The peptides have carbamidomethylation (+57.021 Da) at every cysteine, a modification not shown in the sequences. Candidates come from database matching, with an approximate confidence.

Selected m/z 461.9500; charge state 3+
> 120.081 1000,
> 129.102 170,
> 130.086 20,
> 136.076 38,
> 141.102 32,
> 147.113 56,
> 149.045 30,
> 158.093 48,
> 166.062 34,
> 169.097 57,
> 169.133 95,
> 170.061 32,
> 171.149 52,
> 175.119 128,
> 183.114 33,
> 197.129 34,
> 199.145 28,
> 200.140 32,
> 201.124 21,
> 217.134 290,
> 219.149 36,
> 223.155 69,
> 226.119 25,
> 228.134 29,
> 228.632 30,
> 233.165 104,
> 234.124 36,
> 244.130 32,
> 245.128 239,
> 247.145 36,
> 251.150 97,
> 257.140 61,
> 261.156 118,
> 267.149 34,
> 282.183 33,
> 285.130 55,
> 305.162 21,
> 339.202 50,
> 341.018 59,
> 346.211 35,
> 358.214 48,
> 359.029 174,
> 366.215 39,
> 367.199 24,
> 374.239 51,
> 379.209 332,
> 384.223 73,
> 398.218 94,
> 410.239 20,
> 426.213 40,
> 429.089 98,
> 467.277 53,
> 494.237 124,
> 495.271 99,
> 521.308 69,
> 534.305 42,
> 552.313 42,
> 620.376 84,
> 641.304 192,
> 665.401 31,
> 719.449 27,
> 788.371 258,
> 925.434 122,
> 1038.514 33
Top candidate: QVGVPAIVVFLNK
ID confidence: almost certain
Modified residues: none | Formula: C66H110N16O16 | Calculated monoisotopic mass: 1382.8286 Da | Precursor mass error: -0.3 ppm | Cleavages seen: 9 of 12 | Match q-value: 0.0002 | Measured neutral mass: 1382.828 Da | Order not fixed by the main ion series: Q1-V2, G3-V4, P5-A6
Peak annotations:
ion	m/z
imm(F)	120.081
y1-18	129.102
y1-17	130.086
y1	147.113
a2	200.140
b2	228.134
y2-17	244.130
y2	261.156
int. PAI	282.183
int. VVF	346.211
b4-18	366.215
b4-17	367.199
y3	374.239
b4	384.223
y4	521.308
b6-18	534.305
b6	552.313
y5	620.376
b7	665.401
y6	719.449

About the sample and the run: The digestion used trypsin. Data were collected with HCD fragmentation on Q Exactive HF.